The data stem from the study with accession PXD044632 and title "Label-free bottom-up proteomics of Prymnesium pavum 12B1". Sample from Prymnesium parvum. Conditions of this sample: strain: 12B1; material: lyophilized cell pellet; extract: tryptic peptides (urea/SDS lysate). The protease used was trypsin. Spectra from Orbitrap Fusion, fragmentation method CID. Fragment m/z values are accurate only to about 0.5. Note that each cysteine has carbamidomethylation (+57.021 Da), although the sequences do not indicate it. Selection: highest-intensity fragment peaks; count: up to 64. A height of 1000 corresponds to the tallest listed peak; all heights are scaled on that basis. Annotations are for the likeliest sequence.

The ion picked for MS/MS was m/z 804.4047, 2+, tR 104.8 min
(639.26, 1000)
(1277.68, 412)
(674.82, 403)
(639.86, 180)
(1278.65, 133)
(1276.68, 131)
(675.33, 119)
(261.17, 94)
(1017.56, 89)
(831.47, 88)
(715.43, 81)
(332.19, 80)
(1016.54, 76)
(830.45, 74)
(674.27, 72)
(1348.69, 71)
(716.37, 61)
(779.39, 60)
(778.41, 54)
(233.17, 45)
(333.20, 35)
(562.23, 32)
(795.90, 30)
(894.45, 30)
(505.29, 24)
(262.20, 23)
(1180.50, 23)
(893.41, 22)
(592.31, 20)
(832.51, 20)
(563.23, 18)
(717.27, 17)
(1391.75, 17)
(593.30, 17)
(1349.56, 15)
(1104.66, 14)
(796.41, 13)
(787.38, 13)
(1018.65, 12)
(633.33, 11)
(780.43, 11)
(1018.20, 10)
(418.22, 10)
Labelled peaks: 418.22 = y4 | 505.29 = y5 | 715.43 = y7 | 830.45 = y8 | 1016.54 = y9 | 1276.68 = y11 | 639.26 = y11(2+) | 674.82 = y12(2+) | 261.17 = b2 | 332.19 = b3 | 592.31 = b5 | 778.41 = b6 | 893.41 = b7 | 233.17 = a2
Rank 1: FLAPYWDPISAEAK (confident, 99%)
Mods: none | Molecular formula: C78H110N16O21 | Cleavages seen: 7 of 13 | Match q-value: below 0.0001 | Protein: Protein kinase domain-containing protein (AB1Y20_011543, A0AB34IJG1) | Residues: 240-253 | Species: Prymnesium parvum | Measured neutral mass: 1606.795 Da | Order taken from the database: F1-L2, P4-Y5, P8-I9, A11-K14